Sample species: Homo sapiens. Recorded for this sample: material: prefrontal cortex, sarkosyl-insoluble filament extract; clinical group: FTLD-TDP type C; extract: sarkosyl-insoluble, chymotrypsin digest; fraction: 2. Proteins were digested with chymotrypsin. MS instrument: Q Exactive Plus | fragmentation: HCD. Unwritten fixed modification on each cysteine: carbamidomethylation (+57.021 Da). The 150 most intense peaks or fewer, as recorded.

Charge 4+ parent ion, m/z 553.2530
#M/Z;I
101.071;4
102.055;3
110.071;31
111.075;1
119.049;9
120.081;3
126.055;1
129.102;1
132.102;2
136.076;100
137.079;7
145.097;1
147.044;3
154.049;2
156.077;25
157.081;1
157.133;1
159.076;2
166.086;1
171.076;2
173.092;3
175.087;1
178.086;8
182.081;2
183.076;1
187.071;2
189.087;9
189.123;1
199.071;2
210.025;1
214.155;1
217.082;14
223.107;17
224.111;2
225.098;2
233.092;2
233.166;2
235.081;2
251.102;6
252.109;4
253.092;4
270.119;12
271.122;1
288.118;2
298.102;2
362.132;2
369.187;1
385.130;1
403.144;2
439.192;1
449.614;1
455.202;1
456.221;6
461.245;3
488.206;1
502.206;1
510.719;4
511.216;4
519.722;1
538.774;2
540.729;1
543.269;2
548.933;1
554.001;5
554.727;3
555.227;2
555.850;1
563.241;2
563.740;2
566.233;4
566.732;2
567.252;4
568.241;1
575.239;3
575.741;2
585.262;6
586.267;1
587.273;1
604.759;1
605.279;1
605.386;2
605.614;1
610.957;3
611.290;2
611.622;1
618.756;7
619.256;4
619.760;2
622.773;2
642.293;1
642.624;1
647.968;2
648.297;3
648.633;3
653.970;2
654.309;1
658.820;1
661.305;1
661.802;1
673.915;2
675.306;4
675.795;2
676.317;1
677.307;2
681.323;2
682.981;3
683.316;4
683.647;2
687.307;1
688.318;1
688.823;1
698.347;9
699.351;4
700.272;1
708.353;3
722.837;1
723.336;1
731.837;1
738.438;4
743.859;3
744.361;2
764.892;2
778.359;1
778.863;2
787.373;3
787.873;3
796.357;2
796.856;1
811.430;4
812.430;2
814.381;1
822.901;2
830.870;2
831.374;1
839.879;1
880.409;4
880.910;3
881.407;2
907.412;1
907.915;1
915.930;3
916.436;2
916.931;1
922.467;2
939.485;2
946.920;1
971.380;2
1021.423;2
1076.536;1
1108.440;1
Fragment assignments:
y1: 156.077
y2: 270.119
y3: 369.187
y4: 456.221
y5: 585.262
y6: 698.347
y7: 811.430
y8: 939.485
y9: 1076.536
y9^2: 538.774
y12^2: 743.859
y13^2: 787.373
y14^2: 822.901
y14^3: 548.933
y15^2: 880.409
y15^3: 587.273
y16^2: 915.930
y16^3: 610.957
y17^3: 653.970
y18^3: 682.981
b2: 251.102
y2-18: 252.109
y2-17: 253.092
y4-17: 439.192
y5-18: 567.252
y5-17: 568.241
y6-17: 681.323
y8-17: 922.467
y8-18^2: 461.245
y13-17^2: 778.863
y14-17^2: 814.381
y16-17^2: 907.412
b2-18: 233.092
b3-18: 362.132
a2: 223.107
int. AS: 159.076
int. AD: 187.071
int. SE-28: 189.087
int. SE-18: 199.071
int. SE: 217.082
int. SH: 225.098
int. SEA: 288.118
int. SHC: 385.130
int. SEAD: 403.144
imm Q: 101.071
imm E: 102.055
imm H: 110.071
imm Y: 136.076
imm H isotope: 111.075
imm Y isotope: 137.079
y1 isotope: 157.081
a2 isotope: 224.111
y2 isotope: 271.122
y5 isotope: 586.267
y16^3 isotope: 611.290
y16^3 2nd isotope: 611.622
y17^3 isotope: 654.309
y18^3 isotope: 683.316
y18^3 2nd isotope: 683.647
y6 isotope: 699.351
y12^2 isotope: 744.361
y13^2 isotope: 787.873
y7 isotope: 812.430
y15^2 isotope: 880.910
y15^2 2nd isotope: 881.407
y16-17^2 isotope: 907.915
y16^2 isotope: 916.436
y16^2 2nd isotope: 916.931
Ranking:
1. YSEADASHCIHQILESVNH (0.99)
PTMs: only the fixed ones
Theoretical neutral mass: 2208.9858 Da
Precursor mass error: -1.3 ppm
Matched intensity: 68%
Cleavages seen: 16 of 18
Protein: Calcium/calmodulin-dependent protein kinase type II subunit gamma (CAMK2G, Q13555)
Position in protein: 108-126
Precursor neutral mass: 2208.983 Da
Order taken from the database: H8-I10